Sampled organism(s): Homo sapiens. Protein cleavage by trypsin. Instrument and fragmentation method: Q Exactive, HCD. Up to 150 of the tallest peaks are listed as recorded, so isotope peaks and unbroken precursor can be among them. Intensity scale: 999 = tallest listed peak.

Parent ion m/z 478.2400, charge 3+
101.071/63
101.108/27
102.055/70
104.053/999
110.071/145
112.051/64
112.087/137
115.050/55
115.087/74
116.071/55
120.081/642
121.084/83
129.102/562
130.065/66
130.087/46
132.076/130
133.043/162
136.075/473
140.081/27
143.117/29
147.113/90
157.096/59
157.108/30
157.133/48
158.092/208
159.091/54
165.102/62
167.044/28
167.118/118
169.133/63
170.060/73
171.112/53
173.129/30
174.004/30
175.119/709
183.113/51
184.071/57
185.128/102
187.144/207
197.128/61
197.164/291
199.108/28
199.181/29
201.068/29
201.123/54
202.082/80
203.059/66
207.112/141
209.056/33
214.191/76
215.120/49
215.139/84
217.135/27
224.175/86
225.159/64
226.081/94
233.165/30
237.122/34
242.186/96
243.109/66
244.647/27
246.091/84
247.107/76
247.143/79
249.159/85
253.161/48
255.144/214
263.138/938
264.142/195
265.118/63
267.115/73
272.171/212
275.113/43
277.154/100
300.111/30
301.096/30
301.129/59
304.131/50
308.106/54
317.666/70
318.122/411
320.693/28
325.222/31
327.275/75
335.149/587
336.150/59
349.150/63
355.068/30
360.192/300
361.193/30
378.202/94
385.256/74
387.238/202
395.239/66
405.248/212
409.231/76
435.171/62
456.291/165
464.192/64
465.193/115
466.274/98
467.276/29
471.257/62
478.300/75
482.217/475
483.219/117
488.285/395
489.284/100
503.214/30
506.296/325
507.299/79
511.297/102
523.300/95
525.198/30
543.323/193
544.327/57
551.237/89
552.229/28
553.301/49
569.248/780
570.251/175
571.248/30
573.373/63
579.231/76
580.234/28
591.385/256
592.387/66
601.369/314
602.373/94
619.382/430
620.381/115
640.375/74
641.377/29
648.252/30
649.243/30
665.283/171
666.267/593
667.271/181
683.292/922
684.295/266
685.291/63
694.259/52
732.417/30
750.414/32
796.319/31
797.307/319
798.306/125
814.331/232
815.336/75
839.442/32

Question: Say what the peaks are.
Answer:
y1 175.119
y2 335.149
y3 482.217
y4 569.248
y5 683.292
y6 814.331
b2 242.186
b3 405.248
b4 506.296
b5 619.382
b6 750.414
y1-H2O 157.108
y1-NH3 158.092
y2-NH3 318.122
y3-NH3 465.193
y4-H2O 551.237
y5-H2O 665.283
y5-NH3 666.267
y6-H2O 796.319
y6-NH3 797.307
b2-H2O 224.175
b2-NH3 225.159
b3-H2O 387.238
b4-H2O 488.285
b4-H2O(2+) 244.647
b5-H2O 601.369
a1 101.108
a2 214.191
a4 478.300
a5 591.385
internal-NS-H2O 184.071
internal-TI-CO 187.144
internal-TI-H2O 197.128
internal-NS 202.082
internal-TI 215.139
internal-YT-CO 237.122
internal-MN 246.091
internal-YT-H2O 247.107
internal-LY-CO 249.159
internal-YT 265.118
internal-LY 277.154
internal-FC(cam) 308.106
internal-NSF 349.150
internal-LYT-H2O 360.192
internal-LYT 378.202
imm. M 104.053
imm. R-NH3 112.087
imm. F 120.081
imm. C(cam) 133.043
imm. Y 136.075
imm. F iso1 121.084
y2 iso1 336.150
internal-LYT-H2O iso1 361.193
y3 iso1 483.219
b4-H2O iso1 489.284
b4 iso1 507.299
y4 iso1 570.251
a5 iso1 592.387
b5-H2O iso1 602.373
b5 iso1 620.381
y5-NH3 iso1 667.271
y5 iso1 684.295
y6-NH3 iso1 798.306
y6 iso1 815.336

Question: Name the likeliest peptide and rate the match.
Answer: {"KLYTIMNSFC(cam)R": "almost certain"}

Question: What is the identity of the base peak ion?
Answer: That's imm. M at m/z 104.053, in other words the immonium ion of methionine.

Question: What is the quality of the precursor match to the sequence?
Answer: Theory gives m/z 478.2407; the error is then -1.5 ppm.

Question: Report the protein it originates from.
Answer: Cytokine-like protein 1 (CYTL1, Q9NRR1), residues 98 to 108.